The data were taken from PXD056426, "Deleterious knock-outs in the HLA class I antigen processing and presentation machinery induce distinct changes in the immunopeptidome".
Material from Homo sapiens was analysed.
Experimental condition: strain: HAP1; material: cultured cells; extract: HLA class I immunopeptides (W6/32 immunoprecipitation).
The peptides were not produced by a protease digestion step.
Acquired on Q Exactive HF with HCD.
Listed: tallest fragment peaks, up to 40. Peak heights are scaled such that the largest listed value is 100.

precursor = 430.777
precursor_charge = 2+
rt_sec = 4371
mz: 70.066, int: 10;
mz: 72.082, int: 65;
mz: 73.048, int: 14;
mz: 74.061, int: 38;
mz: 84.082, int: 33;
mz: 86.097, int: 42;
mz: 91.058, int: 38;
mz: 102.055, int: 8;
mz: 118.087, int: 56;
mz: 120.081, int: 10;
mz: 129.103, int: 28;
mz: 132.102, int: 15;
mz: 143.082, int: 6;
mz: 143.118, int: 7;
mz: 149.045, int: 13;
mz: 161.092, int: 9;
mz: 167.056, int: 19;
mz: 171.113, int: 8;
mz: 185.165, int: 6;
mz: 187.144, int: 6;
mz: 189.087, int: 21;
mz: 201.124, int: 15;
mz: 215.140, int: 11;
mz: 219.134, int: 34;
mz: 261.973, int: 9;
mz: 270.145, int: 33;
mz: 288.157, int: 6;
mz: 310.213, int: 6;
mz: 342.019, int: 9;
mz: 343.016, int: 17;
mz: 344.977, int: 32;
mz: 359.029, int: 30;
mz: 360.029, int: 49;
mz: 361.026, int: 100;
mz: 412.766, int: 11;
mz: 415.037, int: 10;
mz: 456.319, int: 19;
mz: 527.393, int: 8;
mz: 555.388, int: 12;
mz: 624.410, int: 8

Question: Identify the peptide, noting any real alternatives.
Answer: KLTIVSTV
Reliability: very likely, 95%
Also possible: none in contention

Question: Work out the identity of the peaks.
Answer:
imm. V	72.082
imm. T	74.061
imm. K-NH3	84.082
imm. L/I	86.097
y1	118.087
y2-H2O	201.124
y2	219.134
y3-H2O	288.157
b4	456.319
a5	527.393
b5	555.388
b6-H2O	624.410